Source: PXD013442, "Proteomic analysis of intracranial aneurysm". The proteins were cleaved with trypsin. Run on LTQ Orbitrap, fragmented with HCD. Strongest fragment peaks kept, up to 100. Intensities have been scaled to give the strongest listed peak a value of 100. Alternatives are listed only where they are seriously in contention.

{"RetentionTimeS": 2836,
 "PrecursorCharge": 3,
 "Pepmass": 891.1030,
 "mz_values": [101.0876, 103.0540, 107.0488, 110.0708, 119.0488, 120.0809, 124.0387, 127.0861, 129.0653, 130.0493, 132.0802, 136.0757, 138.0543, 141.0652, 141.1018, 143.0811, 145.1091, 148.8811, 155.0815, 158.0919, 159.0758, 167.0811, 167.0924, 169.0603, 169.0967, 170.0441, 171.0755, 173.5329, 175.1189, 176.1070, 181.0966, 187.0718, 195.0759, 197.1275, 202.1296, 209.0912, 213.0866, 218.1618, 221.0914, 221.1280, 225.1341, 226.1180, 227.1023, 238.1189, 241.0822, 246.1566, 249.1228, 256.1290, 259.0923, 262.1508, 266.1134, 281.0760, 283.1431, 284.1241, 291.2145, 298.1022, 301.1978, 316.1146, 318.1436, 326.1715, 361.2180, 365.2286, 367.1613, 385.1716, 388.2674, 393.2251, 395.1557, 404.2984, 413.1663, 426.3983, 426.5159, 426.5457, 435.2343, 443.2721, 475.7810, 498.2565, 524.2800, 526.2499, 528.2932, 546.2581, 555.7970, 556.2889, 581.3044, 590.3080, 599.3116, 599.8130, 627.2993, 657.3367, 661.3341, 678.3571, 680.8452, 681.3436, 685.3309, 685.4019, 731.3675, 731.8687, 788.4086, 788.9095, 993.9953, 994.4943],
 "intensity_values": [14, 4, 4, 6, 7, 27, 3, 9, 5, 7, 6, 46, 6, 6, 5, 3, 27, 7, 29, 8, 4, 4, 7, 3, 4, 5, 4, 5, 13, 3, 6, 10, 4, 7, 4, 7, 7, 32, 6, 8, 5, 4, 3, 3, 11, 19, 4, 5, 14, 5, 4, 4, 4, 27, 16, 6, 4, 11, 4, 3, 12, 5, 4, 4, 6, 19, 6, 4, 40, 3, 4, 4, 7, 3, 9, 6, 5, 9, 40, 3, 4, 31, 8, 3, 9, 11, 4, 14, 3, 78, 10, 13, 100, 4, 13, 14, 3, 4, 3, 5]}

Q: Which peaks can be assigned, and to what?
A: 175.1189 [y_1 +R], 262.1508 [y_2 +S], 361.2180 [y_3 +V], 524.2800 [y_4 +Y], 581.3044 [y_5 +G], 678.3571 [y_6 +P], 475.7810 [y_7++ +K(itraq4)], 555.7970 [y_8++ +C(cam)], 599.3116 [y_9++ +S], 680.8452 [y_10++ +Y], 731.3675 [y_11++ +T], 993.9953 [y_16++], 246.1566 [b_1 +(itraq4)-T], 393.2251 [b_2 +F], 556.2889 [b_3 +Y], 685.3309 [b_4 +E], 158.0919 [y_1-NH3], 661.3341 [y_6-NH3], 590.3080 [y_9-H2O++], 218.1618 [a_1], 365.2286 [a_2], 528.2932 [a_3], 657.3367 [a_4], 127.0861 [internal PG-CO], 155.0815 [internal PG], 159.0758 [internal GE-CO], 169.0603 [internal GE-H2O], 187.0718 [internal GE], 209.0912 [internal EP-H2O], 221.0914 [internal GY], 227.1023 [internal EP], 241.0822 [internal EE-H2O], 259.0923 [internal EE], 266.1134 [internal EPG-H2O], 284.1241 [internal EPG], 298.1022 [internal GEE-H2O], 316.1146 [internal GEE], 318.1436 [internal PGY], 413.1663 [internal EPGE], 526.2499 [internal PGEEI], 627.2993 [internal PGEEIT], 120.0809 [F immonium], 136.0757 [Y immonium], 145.1091 [cleaved tag], 599.8130 [y_9++ isotope], 681.3436 [y_10++ isotope], 731.8687 [y_11++ isotope], 994.4943 [y_16++ isotope]

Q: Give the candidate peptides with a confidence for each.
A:
1) (itraq4)-TFYEPGEEITYSC(cam)K(itraq4)PGYVSR | very strong

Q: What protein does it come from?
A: Beta-2-glycoprotein 1 (APOH, P02749), residues 39 to 58.